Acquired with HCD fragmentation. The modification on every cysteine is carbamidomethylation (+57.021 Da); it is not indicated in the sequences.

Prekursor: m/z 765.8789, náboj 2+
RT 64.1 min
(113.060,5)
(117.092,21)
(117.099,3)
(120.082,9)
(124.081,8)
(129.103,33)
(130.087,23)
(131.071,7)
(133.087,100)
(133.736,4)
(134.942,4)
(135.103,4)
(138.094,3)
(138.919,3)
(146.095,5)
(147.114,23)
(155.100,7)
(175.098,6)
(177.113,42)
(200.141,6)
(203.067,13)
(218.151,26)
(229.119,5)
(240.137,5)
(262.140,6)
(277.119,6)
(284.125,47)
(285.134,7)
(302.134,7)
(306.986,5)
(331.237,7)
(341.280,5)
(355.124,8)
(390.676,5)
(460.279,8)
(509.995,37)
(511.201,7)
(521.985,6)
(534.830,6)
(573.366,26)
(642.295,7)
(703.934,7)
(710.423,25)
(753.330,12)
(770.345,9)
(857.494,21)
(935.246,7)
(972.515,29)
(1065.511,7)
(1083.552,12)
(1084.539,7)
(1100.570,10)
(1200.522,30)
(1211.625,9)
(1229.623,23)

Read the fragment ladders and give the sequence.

Given a precursor m/z of 765.8789 and a charge of 2+, the neutral mass equals 1529.743 Da.

With water plus a proton (19.018) as the starting point, the y ladder from the C-terminus reads:
y1 147.114: +128.096 = K
y2 218.151: +71.037 = A
y3 331.237: +113.086 = L/I
y4 460.279: +129.042 = E
y5 573.366: +113.087 = L/I
y6 710.423: +137.057 = H
y7 857.494: +147.071 = F
y8 972.515: +115.021 = D
y9 1100.570: +128.055 = Q
y10 1229.623: +129.053 = E
Subtracting the last y ion from MH+: 301.13 = a gap that this step does not resolve

b series read N-terminus first; origin at a proton (1.007):
b2 203.067: +202.060 = a gap that fits A + M, or D + S (order open)
b3 302.134: +99.067 = V
b 1200.522: +898.388 = a gap that this step does not resolve
Last b -> MH+ - H2O (whole peptide): 312.22 = a mass that would fit R + R

Putting the steps together: <gap 202.060>VEQDFHLELAK. This is not a full sequence. Any L could be I.

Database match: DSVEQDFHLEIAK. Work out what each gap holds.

202.060 Da is DS, whose residues add up to 202.059.
The peptide's calculated mass is 1529.736 Da.

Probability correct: 99%
Annotated peaks: y1+ at 147.11, y2+ at 218.15, y3+ at 331.24, y4+ at 460.28, y5+ at 573.37, y6+ at 710.42, y7+ at 857.49, y8+ at 972.52, y9+ at 1100.57, y10+ at 1229.62, b2+ at 203.07, b3+ at 302.13, b10+ at 1200.52, y1-H2O+ at 129.10, y1-NH3+ at 130.09, y2-H2O+ at 200.14, y9-NH3+ at 1083.55, b3-H2O+ at 284.13, VE internal at 229.12, FH internal at 285.13, immonium F at 120.08